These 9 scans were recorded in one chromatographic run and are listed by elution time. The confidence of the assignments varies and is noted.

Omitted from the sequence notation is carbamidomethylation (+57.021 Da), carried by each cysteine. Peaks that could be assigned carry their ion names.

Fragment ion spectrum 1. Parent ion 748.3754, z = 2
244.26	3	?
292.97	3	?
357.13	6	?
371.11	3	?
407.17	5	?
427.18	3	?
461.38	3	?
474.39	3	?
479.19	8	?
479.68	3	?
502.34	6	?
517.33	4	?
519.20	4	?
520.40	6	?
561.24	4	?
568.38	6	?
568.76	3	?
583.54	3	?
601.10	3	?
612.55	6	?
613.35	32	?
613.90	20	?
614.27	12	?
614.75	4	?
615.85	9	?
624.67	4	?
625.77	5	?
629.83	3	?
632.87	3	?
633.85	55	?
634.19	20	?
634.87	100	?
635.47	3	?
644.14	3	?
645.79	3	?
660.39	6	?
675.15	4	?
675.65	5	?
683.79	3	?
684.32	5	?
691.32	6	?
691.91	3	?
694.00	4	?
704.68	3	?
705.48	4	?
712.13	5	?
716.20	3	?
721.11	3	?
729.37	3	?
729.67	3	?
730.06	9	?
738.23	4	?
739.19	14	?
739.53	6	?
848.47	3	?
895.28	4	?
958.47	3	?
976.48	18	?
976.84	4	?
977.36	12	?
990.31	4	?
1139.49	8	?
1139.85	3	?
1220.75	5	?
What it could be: no confident match
Measured neutral mass: 1494.736 Da

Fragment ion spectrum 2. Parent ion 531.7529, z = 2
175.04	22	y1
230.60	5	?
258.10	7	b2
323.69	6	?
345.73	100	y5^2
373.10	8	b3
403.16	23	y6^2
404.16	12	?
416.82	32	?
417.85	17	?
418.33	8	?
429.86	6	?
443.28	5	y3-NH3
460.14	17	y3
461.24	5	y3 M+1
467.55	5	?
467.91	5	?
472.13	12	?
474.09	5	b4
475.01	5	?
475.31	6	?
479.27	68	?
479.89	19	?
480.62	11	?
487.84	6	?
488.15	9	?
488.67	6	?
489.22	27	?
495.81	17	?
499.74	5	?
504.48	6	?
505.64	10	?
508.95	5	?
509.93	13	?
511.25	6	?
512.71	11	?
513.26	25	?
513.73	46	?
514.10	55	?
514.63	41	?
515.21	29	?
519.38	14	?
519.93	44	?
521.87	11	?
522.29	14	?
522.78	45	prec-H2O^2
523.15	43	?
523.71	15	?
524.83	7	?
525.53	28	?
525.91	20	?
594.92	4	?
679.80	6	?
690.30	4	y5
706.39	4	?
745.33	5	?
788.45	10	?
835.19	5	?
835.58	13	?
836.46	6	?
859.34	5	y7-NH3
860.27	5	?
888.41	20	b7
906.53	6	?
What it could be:
1. WADTERER (prob. 0.50)
Measured neutral mass: 1061.491 Da

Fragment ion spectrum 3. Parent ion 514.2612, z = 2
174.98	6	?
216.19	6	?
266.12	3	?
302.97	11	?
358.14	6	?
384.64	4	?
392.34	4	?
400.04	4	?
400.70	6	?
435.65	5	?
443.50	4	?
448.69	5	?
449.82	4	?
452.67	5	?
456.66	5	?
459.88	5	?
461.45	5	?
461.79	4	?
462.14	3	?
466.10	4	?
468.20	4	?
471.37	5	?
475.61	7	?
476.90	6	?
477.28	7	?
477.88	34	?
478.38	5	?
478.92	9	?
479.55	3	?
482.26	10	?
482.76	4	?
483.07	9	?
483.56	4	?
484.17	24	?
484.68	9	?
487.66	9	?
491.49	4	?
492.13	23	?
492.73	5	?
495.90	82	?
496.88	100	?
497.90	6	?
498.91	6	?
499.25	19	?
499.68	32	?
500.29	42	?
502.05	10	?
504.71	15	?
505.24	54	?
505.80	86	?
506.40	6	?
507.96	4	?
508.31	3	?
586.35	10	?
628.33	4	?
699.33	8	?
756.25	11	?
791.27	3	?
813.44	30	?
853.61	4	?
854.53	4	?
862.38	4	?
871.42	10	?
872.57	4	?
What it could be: unknown
Measured neutral mass: 1026.508 Da

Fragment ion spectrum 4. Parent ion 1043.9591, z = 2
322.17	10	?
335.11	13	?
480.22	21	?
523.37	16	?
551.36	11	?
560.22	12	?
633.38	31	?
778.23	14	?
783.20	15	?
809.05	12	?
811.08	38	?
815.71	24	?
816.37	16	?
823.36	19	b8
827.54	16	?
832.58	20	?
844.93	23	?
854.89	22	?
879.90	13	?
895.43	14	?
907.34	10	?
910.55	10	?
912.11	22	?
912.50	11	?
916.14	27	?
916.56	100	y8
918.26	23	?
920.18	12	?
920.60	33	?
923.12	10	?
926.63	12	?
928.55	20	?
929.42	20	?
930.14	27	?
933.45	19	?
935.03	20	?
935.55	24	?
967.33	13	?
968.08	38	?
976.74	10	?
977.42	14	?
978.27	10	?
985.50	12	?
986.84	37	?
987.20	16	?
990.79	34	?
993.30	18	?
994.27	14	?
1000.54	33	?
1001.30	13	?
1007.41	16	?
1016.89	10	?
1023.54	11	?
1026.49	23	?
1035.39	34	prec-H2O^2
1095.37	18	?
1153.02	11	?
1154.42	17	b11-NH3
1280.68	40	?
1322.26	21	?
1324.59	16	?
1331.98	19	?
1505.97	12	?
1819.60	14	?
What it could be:
1. MASSSEETFSNPIDQMANK (prob. 0.20)
2. MASSSEETFSNPLDQMANK (prob. 0.20)
Measured neutral mass: 2085.904 Da

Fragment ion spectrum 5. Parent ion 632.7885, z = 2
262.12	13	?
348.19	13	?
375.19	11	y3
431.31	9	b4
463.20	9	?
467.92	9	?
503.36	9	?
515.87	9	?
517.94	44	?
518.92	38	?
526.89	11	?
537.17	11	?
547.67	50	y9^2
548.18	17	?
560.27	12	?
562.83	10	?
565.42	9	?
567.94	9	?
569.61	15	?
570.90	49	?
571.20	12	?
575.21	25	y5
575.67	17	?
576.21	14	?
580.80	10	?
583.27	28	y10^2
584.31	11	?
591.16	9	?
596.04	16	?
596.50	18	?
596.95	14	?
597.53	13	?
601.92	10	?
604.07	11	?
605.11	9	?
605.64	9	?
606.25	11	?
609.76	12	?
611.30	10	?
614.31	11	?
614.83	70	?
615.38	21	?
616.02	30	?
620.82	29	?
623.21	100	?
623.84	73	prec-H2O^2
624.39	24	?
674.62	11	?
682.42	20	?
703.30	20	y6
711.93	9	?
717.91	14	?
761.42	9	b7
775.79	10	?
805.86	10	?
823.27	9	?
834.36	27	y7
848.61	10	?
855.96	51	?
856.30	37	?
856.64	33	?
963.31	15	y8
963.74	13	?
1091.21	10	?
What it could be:
1. VAMEMQAEAER (prob. 0.95)
Modifications: none
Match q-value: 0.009
Measured neutral mass: 1263.562 Da

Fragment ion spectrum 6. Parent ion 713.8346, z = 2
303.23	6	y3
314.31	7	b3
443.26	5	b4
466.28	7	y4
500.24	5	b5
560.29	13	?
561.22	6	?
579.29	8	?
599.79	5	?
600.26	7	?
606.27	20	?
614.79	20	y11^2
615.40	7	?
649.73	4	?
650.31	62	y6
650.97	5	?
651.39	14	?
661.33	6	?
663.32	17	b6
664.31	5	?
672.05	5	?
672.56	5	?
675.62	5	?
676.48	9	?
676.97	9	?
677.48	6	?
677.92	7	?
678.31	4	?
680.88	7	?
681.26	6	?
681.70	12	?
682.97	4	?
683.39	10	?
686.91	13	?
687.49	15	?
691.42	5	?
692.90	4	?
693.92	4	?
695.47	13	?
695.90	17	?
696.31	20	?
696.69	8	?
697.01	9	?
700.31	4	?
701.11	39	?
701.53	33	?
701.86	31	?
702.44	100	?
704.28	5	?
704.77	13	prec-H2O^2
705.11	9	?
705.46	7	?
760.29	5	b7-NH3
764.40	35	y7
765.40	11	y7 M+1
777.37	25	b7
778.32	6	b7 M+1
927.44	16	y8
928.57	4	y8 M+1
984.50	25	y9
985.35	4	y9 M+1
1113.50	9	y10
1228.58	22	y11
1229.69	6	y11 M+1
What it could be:
1. VVDEGYNPSYGAR (prob. 0.90)
Modifications: none
Measured neutral mass: 1425.655 Da

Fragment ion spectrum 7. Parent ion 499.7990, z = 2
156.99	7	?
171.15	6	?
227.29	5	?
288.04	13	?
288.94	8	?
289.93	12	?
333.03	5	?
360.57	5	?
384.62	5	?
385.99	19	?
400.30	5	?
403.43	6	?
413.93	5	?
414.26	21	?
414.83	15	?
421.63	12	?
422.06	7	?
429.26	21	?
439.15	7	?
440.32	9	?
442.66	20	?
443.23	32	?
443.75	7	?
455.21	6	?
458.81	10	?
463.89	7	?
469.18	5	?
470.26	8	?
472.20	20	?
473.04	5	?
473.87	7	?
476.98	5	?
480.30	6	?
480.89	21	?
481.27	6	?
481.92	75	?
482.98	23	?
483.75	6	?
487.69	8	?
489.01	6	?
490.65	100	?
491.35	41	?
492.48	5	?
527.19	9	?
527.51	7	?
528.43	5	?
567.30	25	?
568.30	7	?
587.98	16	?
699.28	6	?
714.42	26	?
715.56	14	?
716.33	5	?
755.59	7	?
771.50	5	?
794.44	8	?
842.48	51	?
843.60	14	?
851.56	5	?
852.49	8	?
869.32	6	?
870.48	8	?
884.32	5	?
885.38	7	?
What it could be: no peptide assigned
Measured neutral mass: 997.583 Da

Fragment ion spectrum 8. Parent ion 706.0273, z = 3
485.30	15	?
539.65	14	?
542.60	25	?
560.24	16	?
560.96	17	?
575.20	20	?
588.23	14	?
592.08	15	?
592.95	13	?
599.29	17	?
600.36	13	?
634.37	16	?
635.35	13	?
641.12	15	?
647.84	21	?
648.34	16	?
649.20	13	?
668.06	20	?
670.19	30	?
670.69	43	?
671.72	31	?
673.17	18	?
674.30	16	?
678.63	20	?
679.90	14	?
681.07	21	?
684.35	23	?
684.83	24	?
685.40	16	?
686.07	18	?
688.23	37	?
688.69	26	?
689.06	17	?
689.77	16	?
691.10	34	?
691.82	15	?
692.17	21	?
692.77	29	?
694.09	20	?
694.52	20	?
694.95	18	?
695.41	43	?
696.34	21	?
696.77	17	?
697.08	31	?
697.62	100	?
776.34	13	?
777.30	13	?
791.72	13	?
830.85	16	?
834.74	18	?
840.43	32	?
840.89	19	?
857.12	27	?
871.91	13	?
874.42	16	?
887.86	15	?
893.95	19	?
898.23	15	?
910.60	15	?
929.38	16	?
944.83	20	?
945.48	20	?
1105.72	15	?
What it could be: not identified
Measured neutral mass: 2115.060 Da

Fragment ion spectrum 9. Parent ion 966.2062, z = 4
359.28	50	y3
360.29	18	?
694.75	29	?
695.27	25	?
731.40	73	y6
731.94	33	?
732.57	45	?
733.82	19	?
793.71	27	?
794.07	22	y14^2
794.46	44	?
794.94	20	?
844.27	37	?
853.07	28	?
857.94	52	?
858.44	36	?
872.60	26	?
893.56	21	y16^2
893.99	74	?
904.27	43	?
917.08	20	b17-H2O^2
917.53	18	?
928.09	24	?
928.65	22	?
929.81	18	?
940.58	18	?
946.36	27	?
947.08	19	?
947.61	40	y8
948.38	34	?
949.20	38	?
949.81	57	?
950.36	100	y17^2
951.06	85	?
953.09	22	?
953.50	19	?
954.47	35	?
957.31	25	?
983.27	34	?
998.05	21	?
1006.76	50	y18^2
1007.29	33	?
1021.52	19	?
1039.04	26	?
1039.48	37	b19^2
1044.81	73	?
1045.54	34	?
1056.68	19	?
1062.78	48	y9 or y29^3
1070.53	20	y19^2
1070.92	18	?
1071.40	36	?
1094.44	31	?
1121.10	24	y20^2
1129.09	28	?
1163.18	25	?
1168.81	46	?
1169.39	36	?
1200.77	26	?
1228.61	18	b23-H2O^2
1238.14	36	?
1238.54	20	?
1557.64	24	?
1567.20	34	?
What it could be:
1. TLMMSLQDDDQNAGTTQIIAKPTPNDDDTPFQPSR (prob. 0.90)
Modifications: none
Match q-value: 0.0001
Measured neutral mass: 3860.796 Da

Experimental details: Taxon: Arabidopsis thaliana. The study searches for proteins interacting with ARGONAUTE 1 (AGO1) in Arabidopsis seedlings grown under copper deficiency or copper sufficiency. Twin-Strep-tagged AGO1 complexes from independent transgenic lines were affinity purified and identified by tandem MS, with a TST-GFP line as a control for nonspecific binding. Cleavage enzyme: trypsin. The instrument in this experiment was Orbitrap Fusion; ions were fragmented by CID. Low-resolution MS/MS; allow 0.5 m/z on fragment masses.